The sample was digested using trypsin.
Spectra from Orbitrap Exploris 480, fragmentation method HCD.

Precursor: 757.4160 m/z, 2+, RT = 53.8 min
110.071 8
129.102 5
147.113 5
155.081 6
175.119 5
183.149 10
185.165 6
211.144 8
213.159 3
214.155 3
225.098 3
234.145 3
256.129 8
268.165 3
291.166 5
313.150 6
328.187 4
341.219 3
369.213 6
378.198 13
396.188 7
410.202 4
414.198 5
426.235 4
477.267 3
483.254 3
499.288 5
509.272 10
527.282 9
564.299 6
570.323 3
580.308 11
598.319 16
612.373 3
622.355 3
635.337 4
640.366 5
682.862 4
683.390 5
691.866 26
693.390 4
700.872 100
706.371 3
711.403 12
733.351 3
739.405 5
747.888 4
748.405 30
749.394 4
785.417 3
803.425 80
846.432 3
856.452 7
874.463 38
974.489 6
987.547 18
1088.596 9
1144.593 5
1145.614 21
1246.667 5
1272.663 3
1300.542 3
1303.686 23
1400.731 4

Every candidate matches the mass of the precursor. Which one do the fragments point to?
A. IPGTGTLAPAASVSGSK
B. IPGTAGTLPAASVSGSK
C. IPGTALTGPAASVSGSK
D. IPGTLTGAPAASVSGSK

A; IPGTGTLAPAASVSGSK. Matches (b and y ions) = 24 for A, 20 for B, 18 for C and 20 for D.

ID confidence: high, 99%
Peak annotations: 147.11 (y1) | 234.15 (y2) | 291.17 (y3) | 378.20 (y4) | 477.27 (y5) | 564.30 (y6) | 635.34 (y7) | 706.37 (y8) | 803.43 (y9) | 874.46 (y10) | 987.55 (y11) | 1088.60 (y12) | 1145.61 (y13) | 1246.67 (y14) | 1303.69 (y15) | 1400.73 (y16) | 700.87 (y16^2) | 211.14 (b2) | 268.17 (b3) | 369.21 (b4) | 426.24 (b5) | 527.28 (b6) | 640.37 (b7) | 711.40 (b8) | 129.10 (y1-H2O) | 785.42 (y9-H2O) | 856.45 (y10-H2O) | 691.87 (y16-H2O^2) | 509.27 (b6-H2O) | 622.36 (b7-H2O) | 693.39 (b8-H2O) | 183.15 (a2) | 341.22 (a4) | 499.29 (a6) | 612.37 (a7) | 748.41 (precursor-H2O^2) | 155.08 (int. PG) | 256.13 (int. PGT) | 313.15 (int. PGTG) | 414.20 (int. PGTGT)